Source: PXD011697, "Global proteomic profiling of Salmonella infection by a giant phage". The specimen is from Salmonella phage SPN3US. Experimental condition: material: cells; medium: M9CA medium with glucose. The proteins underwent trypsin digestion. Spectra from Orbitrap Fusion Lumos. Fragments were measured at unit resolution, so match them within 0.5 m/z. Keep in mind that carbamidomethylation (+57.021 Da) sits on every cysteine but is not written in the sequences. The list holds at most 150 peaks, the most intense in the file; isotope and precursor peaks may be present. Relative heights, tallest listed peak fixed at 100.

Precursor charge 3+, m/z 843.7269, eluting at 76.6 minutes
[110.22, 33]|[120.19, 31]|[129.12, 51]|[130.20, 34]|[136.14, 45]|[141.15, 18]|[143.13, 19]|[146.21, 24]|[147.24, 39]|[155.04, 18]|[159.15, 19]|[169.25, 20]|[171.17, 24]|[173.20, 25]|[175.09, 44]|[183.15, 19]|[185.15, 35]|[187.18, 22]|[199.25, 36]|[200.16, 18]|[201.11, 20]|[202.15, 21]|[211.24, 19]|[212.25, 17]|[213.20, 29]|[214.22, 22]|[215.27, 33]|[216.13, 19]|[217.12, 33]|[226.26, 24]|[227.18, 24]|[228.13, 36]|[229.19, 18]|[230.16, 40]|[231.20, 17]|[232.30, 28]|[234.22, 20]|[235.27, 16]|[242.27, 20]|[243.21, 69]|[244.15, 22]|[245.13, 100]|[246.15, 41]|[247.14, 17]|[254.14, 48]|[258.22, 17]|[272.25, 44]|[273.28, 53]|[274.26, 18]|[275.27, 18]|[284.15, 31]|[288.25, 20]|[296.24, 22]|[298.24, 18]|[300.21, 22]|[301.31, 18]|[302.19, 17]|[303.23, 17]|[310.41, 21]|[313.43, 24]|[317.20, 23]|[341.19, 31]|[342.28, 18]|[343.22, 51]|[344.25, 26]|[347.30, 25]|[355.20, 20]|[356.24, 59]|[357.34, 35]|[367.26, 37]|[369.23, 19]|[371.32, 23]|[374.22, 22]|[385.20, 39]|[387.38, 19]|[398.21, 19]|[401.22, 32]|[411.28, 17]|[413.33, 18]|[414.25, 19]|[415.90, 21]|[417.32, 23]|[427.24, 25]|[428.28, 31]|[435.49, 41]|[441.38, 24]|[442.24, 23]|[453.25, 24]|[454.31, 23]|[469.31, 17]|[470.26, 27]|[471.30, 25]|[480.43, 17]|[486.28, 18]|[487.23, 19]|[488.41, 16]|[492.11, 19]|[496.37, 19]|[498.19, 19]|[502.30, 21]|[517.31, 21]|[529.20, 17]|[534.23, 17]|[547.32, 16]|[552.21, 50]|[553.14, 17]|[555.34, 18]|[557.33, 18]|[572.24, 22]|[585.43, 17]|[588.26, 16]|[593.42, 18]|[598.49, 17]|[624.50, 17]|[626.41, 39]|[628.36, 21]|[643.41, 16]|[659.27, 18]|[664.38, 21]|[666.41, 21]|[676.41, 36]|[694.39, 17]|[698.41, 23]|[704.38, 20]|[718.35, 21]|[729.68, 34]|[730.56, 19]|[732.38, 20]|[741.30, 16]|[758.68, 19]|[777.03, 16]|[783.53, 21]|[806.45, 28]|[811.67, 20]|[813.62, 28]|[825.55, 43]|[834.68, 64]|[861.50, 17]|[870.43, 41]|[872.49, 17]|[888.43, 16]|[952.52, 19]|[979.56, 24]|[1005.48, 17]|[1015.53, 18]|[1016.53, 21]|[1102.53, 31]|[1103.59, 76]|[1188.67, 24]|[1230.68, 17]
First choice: LTIPFECAAPDVDETPM[+15.9949]PGEAPR
Estimated probability: 0.90
PTMs: oxidation on M17
Calculated mass: 2528.1563 Da
Error: +1.0 ppm
Intensity explained: 12%
Backbone bonds with an ion: 9 of 22
Order taken from the database: L1-T2, I3-F5, E6-C7, A8-T15, P16-M17, G19-E20
Fragment assignments: imm(F) = 120.19 | y_1+ = 175.09 | a_2+ = 187.18 | b_2+ = 215.27 | y_2-H2O+ = 254.14 | y_2+ = 272.25 | a_3+ = 300.21 | y_3+ = 343.22 | y_5+ = 529.20 | y_6+ = 626.41 | b_7+ = 861.50 | y_8+ = 870.43 | b_17++ = 952.52 | y_18++ = 979.56